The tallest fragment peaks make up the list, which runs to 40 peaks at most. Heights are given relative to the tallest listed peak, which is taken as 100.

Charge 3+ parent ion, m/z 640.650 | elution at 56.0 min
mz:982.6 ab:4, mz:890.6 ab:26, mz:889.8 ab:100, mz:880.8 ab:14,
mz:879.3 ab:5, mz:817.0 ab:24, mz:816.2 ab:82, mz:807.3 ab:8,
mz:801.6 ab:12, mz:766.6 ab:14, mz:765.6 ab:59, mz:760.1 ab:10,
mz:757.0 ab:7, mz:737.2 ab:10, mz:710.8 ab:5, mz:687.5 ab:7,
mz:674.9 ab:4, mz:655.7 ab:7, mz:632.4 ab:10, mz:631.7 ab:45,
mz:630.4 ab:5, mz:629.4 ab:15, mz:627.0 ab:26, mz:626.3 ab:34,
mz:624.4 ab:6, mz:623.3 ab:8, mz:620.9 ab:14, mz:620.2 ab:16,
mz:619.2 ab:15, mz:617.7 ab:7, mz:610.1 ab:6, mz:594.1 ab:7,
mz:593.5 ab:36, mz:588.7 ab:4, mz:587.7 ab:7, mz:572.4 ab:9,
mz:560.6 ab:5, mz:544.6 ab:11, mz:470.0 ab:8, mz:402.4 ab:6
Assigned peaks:
402.4  y4
572.4  y6 +AV
687.5  y7 +D
801.6  y8 +N
470.0  y9^2+ +H
737.2  y13^2+
765.6  y14^2+ +G
816.2  y15^2+ +T
544.6  y15^3+
889.8  y16^2+ +F
593.5  y16^3+
982.6  b8
560.6  b9^2+ +H
674.9  b11^2+ +ND
760.1  b13^2+ +AV
Ranking:
1) [Carbamyl]-VFTGYRSQHNDAVGPTK [0.85]
2) another sequence or form [0.15]
Elemental formula: C83H126N26O27; Calculated monoisotopic mass: 1918.9286 Da; Share of listed intensity explained: 52%; Bonds covered: 9 of 16; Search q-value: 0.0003; Organism: Bacillus subtilis

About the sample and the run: Taxonomy: Bacillus subtilis subsp. subtilis str. 168. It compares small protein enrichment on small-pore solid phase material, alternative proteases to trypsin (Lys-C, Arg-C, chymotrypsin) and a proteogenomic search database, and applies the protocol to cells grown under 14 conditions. Conditions of this sample: strain: 168 trp+; material: cells; extract: Lys-C digest; method: LTQ Orbitrap Elite, CID. Proteins were cut into peptides with trypsin. The fragments were produced by CID. Fragment masses are of low resolution, good to about 0.5 m/z.